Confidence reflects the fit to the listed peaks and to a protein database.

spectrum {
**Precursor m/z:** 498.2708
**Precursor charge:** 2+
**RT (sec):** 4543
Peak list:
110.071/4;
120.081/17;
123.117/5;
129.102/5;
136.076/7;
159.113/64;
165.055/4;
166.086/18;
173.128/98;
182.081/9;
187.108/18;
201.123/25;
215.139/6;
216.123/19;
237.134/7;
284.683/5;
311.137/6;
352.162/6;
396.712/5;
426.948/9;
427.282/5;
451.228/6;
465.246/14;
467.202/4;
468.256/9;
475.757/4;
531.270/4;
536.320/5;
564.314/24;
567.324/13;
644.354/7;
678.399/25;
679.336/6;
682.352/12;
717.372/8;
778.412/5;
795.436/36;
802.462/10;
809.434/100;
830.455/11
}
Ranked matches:
  SVMGRVSLF (99%)
Bonds covered: 5 of 8
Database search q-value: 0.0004
From protein: Retinol dehydrogenase 16 (RDH16, O75452)
Location: 164-172
Precursor neutral mass: 994.527 Da
Peak labels:
- y7, 809.43
- a2, 159.11
- y6, 678.40
- y1, 166.09
- b2, 187.11
- imm(F), 120.08
- b8, 830.46
- a8, 802.46
- b7, 717.37
- y7-NH3++, 396.71
- b5, 531.27
Looks chimeric with: SILDVHVNV (2+, m/z 498.28): b2 201.12, y4 468.26, y5 567.32, y6 682.35, y7 795.44

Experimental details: The sample is from Homo sapiens. Recorded for this sample: extract: HLA-I bound peptides (immunoprecipitation). Undigested sample; no protease applied. Fragmentation by HCD; spectra measured on Orbitrap Fusion Lumos.